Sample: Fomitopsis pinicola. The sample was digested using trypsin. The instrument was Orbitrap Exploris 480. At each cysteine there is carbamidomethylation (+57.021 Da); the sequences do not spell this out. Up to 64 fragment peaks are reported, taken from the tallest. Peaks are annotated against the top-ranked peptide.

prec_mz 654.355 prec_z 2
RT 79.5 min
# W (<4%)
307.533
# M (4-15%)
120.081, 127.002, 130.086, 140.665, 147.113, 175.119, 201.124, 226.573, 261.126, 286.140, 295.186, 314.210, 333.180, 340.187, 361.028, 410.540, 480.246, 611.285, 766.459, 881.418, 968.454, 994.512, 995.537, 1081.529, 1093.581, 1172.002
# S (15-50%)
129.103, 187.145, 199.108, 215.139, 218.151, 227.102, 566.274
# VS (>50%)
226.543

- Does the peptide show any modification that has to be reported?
  No modifications to list.

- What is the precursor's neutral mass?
  1306.695 Da, found by subtracting 1.00728 from the m/z and multiplying the difference by 2.

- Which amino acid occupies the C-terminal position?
  Arginine, i.e. R.

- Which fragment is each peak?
  175.119 -> y1; 187.145 -> a2; 215.139 -> b2; 314.210 -> b3; 566.274 -> y4; 881.418 -> y7; 994.512 -> y8; 1093.581 -> y9

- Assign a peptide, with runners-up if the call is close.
  TLVLSIDPYMR (0.99)

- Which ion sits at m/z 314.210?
  Identity of m/z 314.210: b3 - the first 3 residues (TLV), charge 1+.

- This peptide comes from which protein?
  Alcohol dehydrogenase (DAEQUDRAFT_731650, A0A165M5H2, Daedalea quercina), residues 50 to 60 (shared; other genes: 1).

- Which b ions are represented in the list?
  b2 and b3.

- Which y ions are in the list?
  y1, y4, y7, y8 and y9.